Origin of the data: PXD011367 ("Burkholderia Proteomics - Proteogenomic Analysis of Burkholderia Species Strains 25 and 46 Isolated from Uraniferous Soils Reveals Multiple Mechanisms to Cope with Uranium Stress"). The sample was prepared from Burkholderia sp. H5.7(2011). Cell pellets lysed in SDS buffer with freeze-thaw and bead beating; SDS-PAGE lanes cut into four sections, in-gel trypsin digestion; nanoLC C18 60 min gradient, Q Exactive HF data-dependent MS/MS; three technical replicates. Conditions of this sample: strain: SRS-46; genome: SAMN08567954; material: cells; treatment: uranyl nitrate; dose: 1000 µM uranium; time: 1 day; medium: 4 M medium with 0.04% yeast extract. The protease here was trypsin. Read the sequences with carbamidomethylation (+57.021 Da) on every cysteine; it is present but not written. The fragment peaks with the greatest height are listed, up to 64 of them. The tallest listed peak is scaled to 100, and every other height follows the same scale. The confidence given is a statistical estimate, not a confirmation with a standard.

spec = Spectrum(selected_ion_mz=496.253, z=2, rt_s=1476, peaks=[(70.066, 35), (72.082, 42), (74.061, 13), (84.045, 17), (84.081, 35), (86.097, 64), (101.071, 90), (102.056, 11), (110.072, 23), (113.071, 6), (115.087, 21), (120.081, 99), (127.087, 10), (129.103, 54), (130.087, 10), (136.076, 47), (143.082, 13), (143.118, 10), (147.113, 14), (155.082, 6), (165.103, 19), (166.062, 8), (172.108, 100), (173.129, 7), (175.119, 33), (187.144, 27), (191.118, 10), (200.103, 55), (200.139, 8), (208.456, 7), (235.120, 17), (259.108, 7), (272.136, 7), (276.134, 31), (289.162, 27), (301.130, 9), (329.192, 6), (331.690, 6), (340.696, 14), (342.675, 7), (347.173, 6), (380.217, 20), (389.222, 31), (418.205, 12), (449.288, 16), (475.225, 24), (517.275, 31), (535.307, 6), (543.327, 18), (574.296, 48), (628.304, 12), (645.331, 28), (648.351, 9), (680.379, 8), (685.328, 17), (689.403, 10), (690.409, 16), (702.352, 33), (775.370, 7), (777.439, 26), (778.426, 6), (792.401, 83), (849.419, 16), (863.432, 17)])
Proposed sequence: AFAQGVDAGR, probability 75%; or AAFQGVDAGR, probability 20%
Precursor neutral mass: 990.491 Da
Peak identities under the best match: 72.082 = immonium V; 84.045 = immonium Q-NH3; 101.071 = immonium Q; 120.081 = immonium F; 175.119 = y1; 191.118 = a2; 272.136 = b3-H2O; 342.675 = y7-H2O^2; 347.173 = int FAQ; 418.205 = b4; 475.225 = b5; 517.275 = y5; 574.296 = b6; 685.328 = y7-NH3; 702.352 = y7